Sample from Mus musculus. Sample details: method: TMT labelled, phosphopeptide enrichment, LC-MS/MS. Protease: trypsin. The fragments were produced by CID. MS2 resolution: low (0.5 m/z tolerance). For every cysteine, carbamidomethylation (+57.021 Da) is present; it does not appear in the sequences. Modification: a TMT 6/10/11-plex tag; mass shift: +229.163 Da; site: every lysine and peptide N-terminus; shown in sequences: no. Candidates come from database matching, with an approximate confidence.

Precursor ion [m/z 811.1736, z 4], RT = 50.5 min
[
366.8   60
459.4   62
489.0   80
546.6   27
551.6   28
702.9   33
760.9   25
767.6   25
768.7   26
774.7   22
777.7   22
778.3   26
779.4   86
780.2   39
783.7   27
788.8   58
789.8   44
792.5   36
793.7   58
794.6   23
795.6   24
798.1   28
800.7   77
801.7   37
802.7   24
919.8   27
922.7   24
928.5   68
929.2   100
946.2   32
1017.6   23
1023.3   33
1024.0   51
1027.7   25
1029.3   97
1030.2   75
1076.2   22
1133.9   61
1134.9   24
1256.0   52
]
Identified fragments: {"366.8": "y4 2+", "489.0": "y6 2+ +ED", "546.6": "y7 2+ +D", "768.7": "y11 2+", "919.8": "y14 2+ +STN", "1027.7": "y16 2+ +SE", "459.4": "b2 +ND", "551.6": "b6 2+", "702.9": "b9 2+ +SSE", "1076.2": "b16 2+", "1133.9": "b17 2+ +D", "1256.0": "b19 2+ +ED", "1023.3": "b22 3+ +TKV"}
Hits:
#1 NDGVKESSESTNTTIEDEDTKVR	0.90
Modified residues: only the fixed ones
Elemental formula: C125[13C]12H228N33[15N]3O53
Monoisotopic mass: 3240.6566 Da
Precursor error: +2.7 ppm
Matched intensity: 31%
Cleavages seen: 9 of 22
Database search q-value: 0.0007
Protein: Calcium/calmodulin-dependent protein kinase type II subunit alpha (Camk2a, P11798)
Taxon: Mus musculus
Precursor neutral mass: 3240.665 Da
Stretches of unproven order: N1-D2, G3-E6, S8-E9, S10-N12, T13-E16, E18-D19, T20-V22